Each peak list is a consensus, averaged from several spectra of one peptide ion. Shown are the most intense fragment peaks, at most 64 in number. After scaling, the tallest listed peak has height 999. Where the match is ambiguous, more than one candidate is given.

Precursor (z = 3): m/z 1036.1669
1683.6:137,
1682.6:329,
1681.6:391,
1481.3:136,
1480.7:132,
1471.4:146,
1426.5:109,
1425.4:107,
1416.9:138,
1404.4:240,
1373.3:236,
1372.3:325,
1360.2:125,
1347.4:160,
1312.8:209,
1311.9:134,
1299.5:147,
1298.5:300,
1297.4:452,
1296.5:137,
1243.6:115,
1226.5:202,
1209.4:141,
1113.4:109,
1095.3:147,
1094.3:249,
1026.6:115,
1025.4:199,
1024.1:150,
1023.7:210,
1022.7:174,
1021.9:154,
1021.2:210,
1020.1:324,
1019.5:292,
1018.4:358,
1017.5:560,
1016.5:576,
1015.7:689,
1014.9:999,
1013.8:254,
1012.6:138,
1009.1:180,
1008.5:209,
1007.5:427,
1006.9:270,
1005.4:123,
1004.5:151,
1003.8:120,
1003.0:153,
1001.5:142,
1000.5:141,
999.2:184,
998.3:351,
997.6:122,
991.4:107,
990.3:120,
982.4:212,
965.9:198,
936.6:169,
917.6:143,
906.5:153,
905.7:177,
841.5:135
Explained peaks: 1094.3 = y9 | 1209.4 = y10 | 1372.3 = y11 | 1471.4 = y12 | 1681.6 = y14 | 841.5 = y14++ | 997.6 = y17++ | 1243.6 = y21++ | 1311.9 = y22++ | 1347.4 = y23++ | 1404.4 = y24++ | 1113.4 = b9 | 1226.5 = b10 | 1297.4 = b11 | 1425.4 = b12 | 1006.9 = b17++ | 1360.2 = b23++ | 1416.9 = b24++ | 1480.7 = b25++ | 990.3 = y8-NH3 | 1298.5 = b11 13C | 1373.3 = y11 13C | 1426.5 = b12 13C | 1682.6 = y14 13C
Matches:
1. IWLAHM[+15.9949]ESELAKPIVYDSC[+57.0215]NSEEIQK [99%]
Molecular formula: C136H212N34O45S2 | Theoretical neutral mass: 3105.4787 Da | Share of listed intensity explained: 33% | Bonds covered: 15 of 25

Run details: The sample was sourced from Rattus norvegicus. The peptide ions were fragmented by CID. Fragments were measured at unit resolution, so match them within 0.5 m/z.